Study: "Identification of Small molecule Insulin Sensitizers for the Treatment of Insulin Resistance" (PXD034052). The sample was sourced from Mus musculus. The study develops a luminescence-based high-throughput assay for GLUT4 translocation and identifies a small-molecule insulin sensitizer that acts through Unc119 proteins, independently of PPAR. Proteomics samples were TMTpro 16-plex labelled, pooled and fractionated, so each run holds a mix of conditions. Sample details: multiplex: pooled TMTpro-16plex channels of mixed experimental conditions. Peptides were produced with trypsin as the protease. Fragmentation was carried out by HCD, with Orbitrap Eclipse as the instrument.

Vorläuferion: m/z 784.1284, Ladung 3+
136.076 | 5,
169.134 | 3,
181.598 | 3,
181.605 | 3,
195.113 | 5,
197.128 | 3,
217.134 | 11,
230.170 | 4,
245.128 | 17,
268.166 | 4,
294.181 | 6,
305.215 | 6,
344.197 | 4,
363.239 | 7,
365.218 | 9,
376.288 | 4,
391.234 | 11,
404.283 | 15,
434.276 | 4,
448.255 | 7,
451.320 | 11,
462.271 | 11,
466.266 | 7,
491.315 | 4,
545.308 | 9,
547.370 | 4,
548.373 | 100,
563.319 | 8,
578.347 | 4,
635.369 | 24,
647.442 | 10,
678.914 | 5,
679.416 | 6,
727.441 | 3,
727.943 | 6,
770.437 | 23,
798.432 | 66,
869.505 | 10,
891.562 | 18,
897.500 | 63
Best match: (tmtpro)-VSSGYVPPPVATPFVPK(tmtpro) (0.99)
Mods: a TMTpro tag on the N-terminus and a TMTpro tag on K17
Elemental formula: C100[13C]14H178N20[15N]4O28
Calculated mass: 2349.3593 Da
Error: +1.7 ppm
Explained intensity: 92%
Protein: Zyxin (Zyx, Q62523)
Observed mass: 2349.363 Da
Fragment annotation:
| m/z | ion |
|---|---|
| 136.076 | imm Y |
| 169.134 | internal VP-CO |
| 195.113 | internal PP |
| 197.128 | internal VP |
| 217.134 | internal PF-CO |
| 245.128 | internal PF |
| 268.166 | internal PVA |
| 294.181 | internal VPP |
| 305.215 | tag ion |
| 344.197 | internal PFV |
| 365.218 | internal PPVA |
| 376.288 | a1 |
| 391.234 | internal VPPP |
| 404.283 | b1 |
| 451.320 | y1 |
| 462.271 | internal PPPVA |
| 466.266 | internal PPVAT |
| 491.315 | b2 |
| 548.373 | y2 |
| 563.319 | internal PPPVAT |
| 578.347 | b3 |
| 635.369 | b4 |
| 647.442 | y3 |
| 678.914 | y10 2+ |
| 679.416 | y10 2+ isotope |
| 727.441 | y11 2+ |
| 727.943 | y11 2+ isotope |
| 770.437 | a5 |
| 798.432 | b5 |
| 869.505 | a6 |
| 891.562 | y5 |
| 897.500 | b6 |